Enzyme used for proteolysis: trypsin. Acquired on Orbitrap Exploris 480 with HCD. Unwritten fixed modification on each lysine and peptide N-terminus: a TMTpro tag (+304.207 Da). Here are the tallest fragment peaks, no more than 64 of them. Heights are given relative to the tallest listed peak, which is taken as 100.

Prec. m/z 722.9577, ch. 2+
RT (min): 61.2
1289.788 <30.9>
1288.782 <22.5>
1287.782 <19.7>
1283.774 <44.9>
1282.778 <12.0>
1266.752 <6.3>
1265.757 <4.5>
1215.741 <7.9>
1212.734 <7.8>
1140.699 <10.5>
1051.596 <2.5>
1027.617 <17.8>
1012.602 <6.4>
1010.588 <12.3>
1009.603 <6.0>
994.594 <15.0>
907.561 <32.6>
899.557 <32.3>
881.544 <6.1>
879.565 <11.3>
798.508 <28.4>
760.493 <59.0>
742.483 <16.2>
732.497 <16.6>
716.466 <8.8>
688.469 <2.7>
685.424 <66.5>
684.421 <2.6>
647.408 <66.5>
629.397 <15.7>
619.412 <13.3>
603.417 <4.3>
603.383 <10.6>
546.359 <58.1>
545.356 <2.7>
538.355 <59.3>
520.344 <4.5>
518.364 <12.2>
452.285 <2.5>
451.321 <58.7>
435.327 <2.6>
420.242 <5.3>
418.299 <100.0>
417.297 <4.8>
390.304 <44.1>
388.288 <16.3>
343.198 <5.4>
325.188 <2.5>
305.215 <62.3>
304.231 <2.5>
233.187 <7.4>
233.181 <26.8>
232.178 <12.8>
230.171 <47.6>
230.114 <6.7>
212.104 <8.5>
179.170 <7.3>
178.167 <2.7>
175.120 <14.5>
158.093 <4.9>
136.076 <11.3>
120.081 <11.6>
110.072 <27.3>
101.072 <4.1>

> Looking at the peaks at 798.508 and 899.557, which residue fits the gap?
Spacing 101.049 -> threonine (T), residue mass 101.048.

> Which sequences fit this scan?
#1 LQTLFSK (99%)

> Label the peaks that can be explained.
* 451.32 = y1
* 538.36 = y2
* 685.42 = y3
* 798.51 = y4
* 899.56 = y5
* 1027.62 = y6
* 418.30 = b1
* 546.36 = b2
* 647.41 = b3
* 760.49 = b4
* 907.56 = b5
* 994.59 = b6
* 520.34 = y2-H2O
* 881.54 = y5-H2O
* 1009.60 = y6-H2O
* 1010.59 = y6-NH3
* 629.40 = b3-H2O
* 742.48 = b4-H2O
* 390.30 = a1
* 518.36 = a2
* 619.41 = a3
* 732.50 = a4
* 879.57 = a5
* 212.10 = internal QT-H2O
* 230.11 = internal QT
* 325.19 = internal QTL-H2O
* 343.20 = internal QTL
* 101.07 = Imm-Q
* 120.08 = Imm-F
* 305.22 = whole tag

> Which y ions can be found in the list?
y1, y2, y3, y4, y5 and y6.

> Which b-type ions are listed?
b1, b2, b3, b4, b5 and b6.